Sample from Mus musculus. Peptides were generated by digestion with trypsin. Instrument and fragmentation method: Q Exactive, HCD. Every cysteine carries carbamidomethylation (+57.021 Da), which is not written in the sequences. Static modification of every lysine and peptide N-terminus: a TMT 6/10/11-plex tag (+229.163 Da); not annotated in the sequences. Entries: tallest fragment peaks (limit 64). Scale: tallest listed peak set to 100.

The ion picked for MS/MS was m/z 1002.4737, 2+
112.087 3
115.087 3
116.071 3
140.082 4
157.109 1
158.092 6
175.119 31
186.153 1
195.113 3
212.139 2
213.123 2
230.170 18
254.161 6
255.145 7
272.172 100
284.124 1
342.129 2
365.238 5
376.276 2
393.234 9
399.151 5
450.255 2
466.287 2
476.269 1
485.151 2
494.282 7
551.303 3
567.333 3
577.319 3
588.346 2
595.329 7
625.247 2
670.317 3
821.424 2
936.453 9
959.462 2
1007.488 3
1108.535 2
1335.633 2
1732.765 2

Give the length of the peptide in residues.
16 residues long.

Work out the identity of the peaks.
175.119 → y1+ +R
272.172 → y2+ +P
670.317 → y6+
393.234 → b1+ +Y
494.282 → b2+ +T
595.329 → b3+ +T
821.424 → b5+ +PE
936.453 → b6+ +D
1007.488 → b7+ +A
1108.535 → b8+ +T
1732.765 → b14+
157.109 → y1-H2O+
158.092 → y1-NH3+
254.161 → y2-H2O+
255.145 → y2-NH3+
476.269 → b2-H2O+
577.319 → b3-H2O+
365.238 → a1+
466.287 → a2+
567.333 → a3+
284.124 → int(EPG)
342.129 → int(PED)
399.151 → int(PGED)
625.247 → int(PEPGED)
112.087 → imm(R-NH3)
230.170 → cleaved tag

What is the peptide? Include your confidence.
YTTPEDATPEPGEDPR
How sure: 0.99

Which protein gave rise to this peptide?
Guanine nucleotide-binding protein G(s) subunit alpha isoforms XLas (Gnas, Q6R0H7), residues 1057 to 1072.